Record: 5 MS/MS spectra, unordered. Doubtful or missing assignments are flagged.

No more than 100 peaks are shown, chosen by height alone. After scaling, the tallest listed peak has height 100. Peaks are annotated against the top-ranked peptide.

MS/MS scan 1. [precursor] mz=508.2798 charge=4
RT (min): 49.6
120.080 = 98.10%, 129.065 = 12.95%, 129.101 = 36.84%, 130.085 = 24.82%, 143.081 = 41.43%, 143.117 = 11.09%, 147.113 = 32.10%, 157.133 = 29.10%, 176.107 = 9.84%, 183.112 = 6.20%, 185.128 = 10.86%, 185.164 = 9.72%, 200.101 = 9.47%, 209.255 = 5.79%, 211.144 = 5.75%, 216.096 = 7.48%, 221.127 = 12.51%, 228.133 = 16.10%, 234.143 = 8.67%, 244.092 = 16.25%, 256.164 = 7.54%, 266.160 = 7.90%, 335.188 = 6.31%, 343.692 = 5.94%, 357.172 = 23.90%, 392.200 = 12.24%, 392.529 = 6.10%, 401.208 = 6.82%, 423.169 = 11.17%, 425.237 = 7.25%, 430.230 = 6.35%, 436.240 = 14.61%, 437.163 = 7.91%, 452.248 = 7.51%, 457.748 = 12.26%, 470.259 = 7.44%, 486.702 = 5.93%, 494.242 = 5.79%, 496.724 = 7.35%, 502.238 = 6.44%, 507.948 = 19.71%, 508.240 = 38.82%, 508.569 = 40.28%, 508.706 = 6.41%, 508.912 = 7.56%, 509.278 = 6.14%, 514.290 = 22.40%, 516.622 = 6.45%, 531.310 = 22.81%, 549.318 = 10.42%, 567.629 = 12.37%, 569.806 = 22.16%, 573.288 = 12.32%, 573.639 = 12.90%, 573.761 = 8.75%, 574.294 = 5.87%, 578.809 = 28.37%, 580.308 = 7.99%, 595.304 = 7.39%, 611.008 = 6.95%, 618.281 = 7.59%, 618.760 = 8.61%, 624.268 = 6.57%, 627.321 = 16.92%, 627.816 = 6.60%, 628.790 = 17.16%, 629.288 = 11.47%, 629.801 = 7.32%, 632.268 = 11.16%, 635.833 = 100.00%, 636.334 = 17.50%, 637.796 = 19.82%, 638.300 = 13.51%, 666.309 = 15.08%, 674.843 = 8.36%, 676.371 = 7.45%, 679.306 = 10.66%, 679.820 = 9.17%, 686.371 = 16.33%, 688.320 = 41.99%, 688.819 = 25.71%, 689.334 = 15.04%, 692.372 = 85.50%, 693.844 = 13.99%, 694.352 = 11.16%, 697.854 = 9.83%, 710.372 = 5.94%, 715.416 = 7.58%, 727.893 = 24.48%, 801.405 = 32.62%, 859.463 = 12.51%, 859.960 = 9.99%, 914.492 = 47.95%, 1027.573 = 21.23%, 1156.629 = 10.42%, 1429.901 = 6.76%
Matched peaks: 147.11 y1+ +K, 234.14 y2+ +S, 531.31 y5+ +PSI, 266.16 y5++, 859.46 y17++, 611.01 y18+++ +I, 129.07 b2+ +GA, 200.10 b3+ +A, 496.72 b11++, 693.84 b15++, 129.10 y1-H2O+, 130.09 y1-NH3+, 514.29 y5-NH3+, 859.96 y17++ iso1
Interpretation: GAAIGNDGLGKPIIALPSISK and a calcium ion in place of two protons (+37.947 Da), position not fixed by the fragments, probability 40%
Measured neutral mass: 2029.090 Da

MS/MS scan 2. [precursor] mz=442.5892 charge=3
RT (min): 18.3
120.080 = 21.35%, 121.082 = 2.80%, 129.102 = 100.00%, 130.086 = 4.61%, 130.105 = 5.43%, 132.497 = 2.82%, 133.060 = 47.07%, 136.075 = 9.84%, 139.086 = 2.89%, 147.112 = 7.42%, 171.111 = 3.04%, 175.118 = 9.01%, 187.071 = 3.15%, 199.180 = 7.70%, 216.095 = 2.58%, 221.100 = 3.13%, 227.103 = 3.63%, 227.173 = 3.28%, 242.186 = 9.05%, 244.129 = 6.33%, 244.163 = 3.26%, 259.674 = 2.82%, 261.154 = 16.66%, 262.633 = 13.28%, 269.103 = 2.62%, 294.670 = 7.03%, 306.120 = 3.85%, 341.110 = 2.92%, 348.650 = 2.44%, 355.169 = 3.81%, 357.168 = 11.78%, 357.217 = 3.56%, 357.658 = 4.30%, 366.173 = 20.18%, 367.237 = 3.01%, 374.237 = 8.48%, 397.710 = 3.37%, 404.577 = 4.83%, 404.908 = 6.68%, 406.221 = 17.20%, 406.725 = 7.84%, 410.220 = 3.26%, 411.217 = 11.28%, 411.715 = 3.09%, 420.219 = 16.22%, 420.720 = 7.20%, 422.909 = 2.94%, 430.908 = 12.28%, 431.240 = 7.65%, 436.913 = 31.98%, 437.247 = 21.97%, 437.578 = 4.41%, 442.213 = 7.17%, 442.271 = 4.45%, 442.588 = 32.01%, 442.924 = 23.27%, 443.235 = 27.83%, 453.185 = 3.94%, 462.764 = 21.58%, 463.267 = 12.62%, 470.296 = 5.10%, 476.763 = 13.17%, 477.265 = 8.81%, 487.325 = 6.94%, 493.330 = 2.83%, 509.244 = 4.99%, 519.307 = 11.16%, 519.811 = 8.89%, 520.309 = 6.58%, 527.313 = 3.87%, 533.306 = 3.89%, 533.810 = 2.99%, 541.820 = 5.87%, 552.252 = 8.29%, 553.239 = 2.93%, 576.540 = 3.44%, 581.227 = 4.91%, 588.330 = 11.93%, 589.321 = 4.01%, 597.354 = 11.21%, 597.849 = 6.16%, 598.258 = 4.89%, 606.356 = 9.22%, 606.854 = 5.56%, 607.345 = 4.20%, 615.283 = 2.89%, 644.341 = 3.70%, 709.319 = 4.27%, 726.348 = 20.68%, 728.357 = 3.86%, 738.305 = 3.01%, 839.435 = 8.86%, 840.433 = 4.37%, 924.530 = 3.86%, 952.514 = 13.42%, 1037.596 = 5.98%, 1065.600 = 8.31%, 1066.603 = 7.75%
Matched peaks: 147.11 y1+ +K, 261.15 y2+ +N, 374.24 y3+ +I, 487.33 y4+ +I, 244.16 y4++, 839.44 b7+, 420.22 b7++, 952.51 b8+ +I, 476.76 b8++, 1065.60 b9+ +I, 533.31 b9++, 129.10 y1-H2O+, 130.09 y1-NH3+, 244.13 y2-NH3+, 357.22 y3-NH3+, 470.30 y4-NH3+, 541.82 y9-H2O++, 411.22 b7-H2O++, 436.91 precursor-NH3+++, 442.59 precursor+++, 130.11 y1-H2O+ iso1, 411.72 b7-H2O++ iso1, 420.72 b7++ iso1, 437.25 precursor-NH3+++ iso1, 437.58 precursor-NH3+++ iso2, 442.92 precursor+++ iso1, 477.27 b8++ iso1, 533.81 b9++ iso1, 840.43 b7+ iso1, 1066.60 b9+ iso1
Interpretation: QPQTRLN(deam)IINK, probability 55%; Q(deam)PQTRLNIINK, probability 25%
Measured neutral mass: 1324.746 Da

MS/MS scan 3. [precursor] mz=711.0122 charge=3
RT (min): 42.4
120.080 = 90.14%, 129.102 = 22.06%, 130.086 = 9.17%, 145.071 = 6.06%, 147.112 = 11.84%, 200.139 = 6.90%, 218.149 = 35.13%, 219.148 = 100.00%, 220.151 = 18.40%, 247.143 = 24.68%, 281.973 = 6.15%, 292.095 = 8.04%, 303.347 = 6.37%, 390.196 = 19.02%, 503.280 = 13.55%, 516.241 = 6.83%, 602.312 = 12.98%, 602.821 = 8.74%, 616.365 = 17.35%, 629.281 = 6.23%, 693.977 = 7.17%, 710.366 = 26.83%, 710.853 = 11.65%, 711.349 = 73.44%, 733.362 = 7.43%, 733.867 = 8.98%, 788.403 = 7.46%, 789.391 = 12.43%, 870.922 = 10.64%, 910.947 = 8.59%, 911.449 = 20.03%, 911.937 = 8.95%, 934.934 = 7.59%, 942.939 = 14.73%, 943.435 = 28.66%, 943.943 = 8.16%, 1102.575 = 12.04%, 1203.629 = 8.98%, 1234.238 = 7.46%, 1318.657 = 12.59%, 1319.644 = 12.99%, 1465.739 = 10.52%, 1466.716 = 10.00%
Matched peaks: 147.11 y1+ +K, 218.15 y2+ +A, 390.20 y4+ +GD, 503.28 y5+ +I, 616.37 y6+ +L, 1102.58 y10+, 1203.63 y11+ +T, 602.31 y11++, 1318.66 y12+ +D, 1465.74 y13+ +F, 733.36 y13++, 870.92 y15++ +M(ox)Q, 942.94 y17++ +SG, 247.14 b2+ +FV, 129.10 y1-H2O+, 130.09 y1-NH3+, 200.14 y2-H2O+, 219.15 a2+, 292.10 int SGM(ox), 120.08 Imm-F, 220.15 a2+ iso1, 733.87 y13++ iso1, 943.44 y17++ iso1, 943.94 y17++ iso2
Interpretation: FVSGM(ox)QFDTYGH(ox)LLIGDAK, probability 70%
Measured neutral mass: 2130.015 Da

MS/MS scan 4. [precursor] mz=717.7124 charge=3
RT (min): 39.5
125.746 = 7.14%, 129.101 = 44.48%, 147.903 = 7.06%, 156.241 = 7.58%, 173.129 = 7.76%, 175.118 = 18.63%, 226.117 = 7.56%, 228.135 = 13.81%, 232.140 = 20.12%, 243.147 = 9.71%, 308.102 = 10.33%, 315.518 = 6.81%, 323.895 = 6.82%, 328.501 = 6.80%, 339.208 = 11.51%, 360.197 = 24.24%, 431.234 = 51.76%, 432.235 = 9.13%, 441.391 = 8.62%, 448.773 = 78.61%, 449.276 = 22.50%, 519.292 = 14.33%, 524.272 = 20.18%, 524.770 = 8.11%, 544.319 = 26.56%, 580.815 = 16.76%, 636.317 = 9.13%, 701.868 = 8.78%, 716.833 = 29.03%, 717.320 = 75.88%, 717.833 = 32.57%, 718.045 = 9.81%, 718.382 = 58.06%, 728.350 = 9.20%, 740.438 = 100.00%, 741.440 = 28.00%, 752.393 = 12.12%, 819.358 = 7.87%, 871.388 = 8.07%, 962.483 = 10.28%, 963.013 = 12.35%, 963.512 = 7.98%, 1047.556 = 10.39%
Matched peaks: 175.12 y1+ +R, 232.14 y2+ +G, 360.20 y3+ +Q, 431.23 y4+ +A, 544.32 y5+ +L, 740.44 y7+ +PV, 448.77 y8++ +R, 524.27 y9++ +C(triox), 580.82 y10++ +L, 701.87 y12++ +LE, 752.39 y13++ +T, 962.48 y16++ +KYE, 228.14 b2+ +LN, 519.29 b4+ +KY, 636.32 y11-H2O++, 339.21 b3-NH3+, 308.10 int C(triox)R, 432.24 y4+ iso1, 449.28 y8++ iso1, 524.77 y9++ iso1, 741.44 y7+ iso1
Interpretation: LNKYETLELC(triox)RPVLAQGR, probability 85%
Formula: C92H155N27O30S; Explained intensity: 57%; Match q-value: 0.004; Organism: Caenorhabditis elegans; Measured neutral mass: 2150.115 Da

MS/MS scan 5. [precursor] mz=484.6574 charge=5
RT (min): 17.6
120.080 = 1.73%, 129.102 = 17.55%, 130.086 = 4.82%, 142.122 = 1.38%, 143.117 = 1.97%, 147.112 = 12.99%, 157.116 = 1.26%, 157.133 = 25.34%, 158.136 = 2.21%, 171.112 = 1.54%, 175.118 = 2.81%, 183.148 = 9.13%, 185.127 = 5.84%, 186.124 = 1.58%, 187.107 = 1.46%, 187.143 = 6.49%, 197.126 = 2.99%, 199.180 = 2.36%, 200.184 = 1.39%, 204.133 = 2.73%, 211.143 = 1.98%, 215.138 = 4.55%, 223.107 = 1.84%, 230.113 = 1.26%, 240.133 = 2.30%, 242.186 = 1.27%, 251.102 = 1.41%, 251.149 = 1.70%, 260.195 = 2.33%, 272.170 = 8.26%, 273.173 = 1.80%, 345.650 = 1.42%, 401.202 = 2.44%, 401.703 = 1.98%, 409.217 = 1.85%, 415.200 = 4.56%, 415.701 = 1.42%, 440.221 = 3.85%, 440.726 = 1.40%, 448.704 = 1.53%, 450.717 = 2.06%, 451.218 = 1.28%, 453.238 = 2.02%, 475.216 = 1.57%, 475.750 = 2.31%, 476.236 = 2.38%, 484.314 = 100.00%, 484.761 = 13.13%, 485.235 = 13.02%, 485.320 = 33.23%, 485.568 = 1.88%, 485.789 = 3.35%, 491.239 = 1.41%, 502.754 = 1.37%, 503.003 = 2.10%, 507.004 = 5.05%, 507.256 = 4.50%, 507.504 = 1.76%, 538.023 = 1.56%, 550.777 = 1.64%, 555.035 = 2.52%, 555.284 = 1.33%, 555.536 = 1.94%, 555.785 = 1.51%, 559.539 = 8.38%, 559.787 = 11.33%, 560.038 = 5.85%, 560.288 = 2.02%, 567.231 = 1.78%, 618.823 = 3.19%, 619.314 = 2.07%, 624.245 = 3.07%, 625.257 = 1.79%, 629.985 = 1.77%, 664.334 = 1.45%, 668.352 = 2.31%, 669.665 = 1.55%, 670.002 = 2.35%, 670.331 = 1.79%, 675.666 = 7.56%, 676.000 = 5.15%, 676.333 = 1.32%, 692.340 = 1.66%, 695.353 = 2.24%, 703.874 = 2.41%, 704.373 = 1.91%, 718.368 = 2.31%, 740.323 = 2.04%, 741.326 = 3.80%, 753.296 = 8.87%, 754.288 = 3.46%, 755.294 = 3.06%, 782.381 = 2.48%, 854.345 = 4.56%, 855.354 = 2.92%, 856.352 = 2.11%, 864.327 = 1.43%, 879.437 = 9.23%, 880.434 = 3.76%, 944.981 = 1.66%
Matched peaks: 147.11 y1+ +K, 204.13 y2+ +G, 695.35 y7+, 782.38 y8+ +S, 879.44 y9+ +P, 440.22 y9++, 618.82 y12++ +TQK, 668.35 y13++ +V, 703.87 y14++ +A, 629.99 y19+++, 675.67 y20+++ +H, 185.13 b2+ +AL, 507.26 b10++, 129.10 y1-H2O+, 130.09 y1-NH3+, 186.12 y2-H2O+, 187.11 y2-NH3+, 559.79 y11-NH3++, 157.13 a2+, 409.22 int HAVT, 158.14 a2+ iso1, 440.73 y9++ iso1, 560.29 y11-NH3++ iso1, 676.00 y20+++ iso1, 676.33 y20+++ iso2, 704.37 y14++ iso1, 880.43 y9+ iso1
Interpretation: ALPIHTS(fo)AGHAVTQKPSSTTTTGK, probability 55%; ALPIHT(fo)SAGHAVTQKPSSTTTTGK, probability 30%
Organism: Caenorhabditis elegans; Measured neutral mass: 2418.251 Da

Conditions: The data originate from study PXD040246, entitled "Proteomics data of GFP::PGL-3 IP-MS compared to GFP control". The sample was obtained from Caenorhabditis elegans. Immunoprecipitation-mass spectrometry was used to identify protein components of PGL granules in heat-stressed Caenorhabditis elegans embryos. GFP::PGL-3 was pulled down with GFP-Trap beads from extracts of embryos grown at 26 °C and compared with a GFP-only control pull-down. Sample conditions: material: embryos; treatment: heat stress (26 °C); extract: GFP-Trap immunoprecipitation. enzyme=trypsin. The instrument in this experiment was Orbitrap Exploris 480; ions were fragmented by HCD.